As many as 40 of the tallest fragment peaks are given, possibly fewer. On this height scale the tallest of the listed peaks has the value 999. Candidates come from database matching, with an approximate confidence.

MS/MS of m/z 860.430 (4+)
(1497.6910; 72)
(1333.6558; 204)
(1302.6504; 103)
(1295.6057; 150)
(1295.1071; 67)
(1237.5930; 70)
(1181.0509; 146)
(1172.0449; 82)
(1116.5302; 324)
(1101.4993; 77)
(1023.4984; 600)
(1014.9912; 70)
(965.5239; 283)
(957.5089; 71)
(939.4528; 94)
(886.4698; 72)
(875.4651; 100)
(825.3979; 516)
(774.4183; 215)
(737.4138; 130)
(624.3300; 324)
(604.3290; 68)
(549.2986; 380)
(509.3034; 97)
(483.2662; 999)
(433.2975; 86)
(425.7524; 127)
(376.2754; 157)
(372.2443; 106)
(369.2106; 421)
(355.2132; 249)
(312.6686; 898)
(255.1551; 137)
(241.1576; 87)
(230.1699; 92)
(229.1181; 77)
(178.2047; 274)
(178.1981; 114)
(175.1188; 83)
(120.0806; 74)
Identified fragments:
mz,ion
175.1188,y1+
549.2986,y5+
1333.6558,y12+
825.3979,y14++
939.4528,y16++
1023.4984,y18++
1116.5302,y20++
1181.0509,y21++
1237.5930,y22++
1295.1071,y23++
372.2443,b2+
509.3034,b3+
255.1551,b3++
624.3300,b4+
312.6686,b4++
737.4138,b5+
369.2106,b5++
425.7524,b6++
965.5239,b7+
483.2662,b7++
604.3290,b9++
1014.9912,y18-NH3++
1172.0449,y21-H2O++
229.1181,int. DL
230.1699,tag ion
1295.6057,y23++ isotope
Hits:
1. (tmt)-AAHDLLDIEGEPALDC(cam)RPIQETTDSISSR	very high, 99%
Modified residues: a TMT 6/10/11-plex tag on the N-terminus and carbamidomethylation on C16
Elemental formula: C141[13C]4H237N40[15N]O53S
Calculated mass: 3437.6936 Da
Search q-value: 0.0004
Organism: Mus musculus
Neutral mass: 3437.691 Da
Stretches of unproven order: A1-A2, G10-E11, P12-A13, L14-D15, C16-R17, P18-D24, S25-S28

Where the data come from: organism=Mus musculus. Sample details: run type: fraction series; material: liver; genotype: Hlcs floxed; time: 24 h fasted; tmt mix: eGFP-injected control and iCre-injected Hlcs liver knockout; fraction: 20. Digestion of the proteins employed trypsin. Tandem mass spectra were obtained on Orbitrap Fusion Lumos by means of HCD fragmentation.